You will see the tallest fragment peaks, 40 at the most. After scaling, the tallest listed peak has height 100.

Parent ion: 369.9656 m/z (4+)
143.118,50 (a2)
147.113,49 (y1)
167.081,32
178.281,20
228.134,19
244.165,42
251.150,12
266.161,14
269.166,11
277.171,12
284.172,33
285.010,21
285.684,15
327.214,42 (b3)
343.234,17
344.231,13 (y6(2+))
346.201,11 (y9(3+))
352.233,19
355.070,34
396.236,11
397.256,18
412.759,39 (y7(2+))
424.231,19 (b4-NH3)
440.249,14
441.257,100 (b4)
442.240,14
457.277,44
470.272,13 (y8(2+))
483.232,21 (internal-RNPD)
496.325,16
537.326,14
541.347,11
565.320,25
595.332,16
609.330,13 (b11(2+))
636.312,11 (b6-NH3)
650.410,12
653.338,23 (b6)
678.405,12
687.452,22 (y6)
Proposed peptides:
#1 GIRNPDHSRALIK	secure
Modified residues: none
Elemental formula: C63H109N23O18
Calculated monoisotopic mass: 1475.8321 Da
Bonds covered: 7 of 12
Precursor neutral mass: 1475.833 Da

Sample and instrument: Organisms in this study: Homo sapiens and Mus musculus. Cleavage enzyme: trypsin. How were the spectra acquired? On Orbitrap Fusion Lumos, using HCD.